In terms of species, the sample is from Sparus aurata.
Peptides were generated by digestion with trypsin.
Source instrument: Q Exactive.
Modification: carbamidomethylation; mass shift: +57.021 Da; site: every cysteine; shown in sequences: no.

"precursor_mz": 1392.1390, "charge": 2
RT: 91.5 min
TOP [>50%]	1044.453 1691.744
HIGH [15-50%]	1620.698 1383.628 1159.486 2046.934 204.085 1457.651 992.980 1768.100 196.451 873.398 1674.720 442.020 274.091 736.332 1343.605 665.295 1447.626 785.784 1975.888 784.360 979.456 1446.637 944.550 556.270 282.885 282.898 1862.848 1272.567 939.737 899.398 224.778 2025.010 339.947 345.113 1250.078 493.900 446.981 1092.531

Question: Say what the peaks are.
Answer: y5 at 665.30 | y6 at 736.33 | y7 at 873.40 | y9 at 1044.45 | y10 at 1159.49 | y11 at 1272.57 | y12 at 1343.61 | y13 at 1457.65 | y14 at 1620.70 | y15 at 1691.74 | y18 at 1975.89 | y19 at 2046.93 | b10 at 979.46 | b11 at 1092.53 | y15-NH3 at 1674.72 | b6-H2O at 556.27 | parent-NH3++ at 1383.63

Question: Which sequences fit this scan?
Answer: ASQSSLYANGIAYNAIDGNHANNFDR (99%)

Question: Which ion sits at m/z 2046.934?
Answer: m/z 2046.934 is y19: the last 19 residues (ANGIAYNAIDGNHANNFDR), charge 1+.

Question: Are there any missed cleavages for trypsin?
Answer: Zero.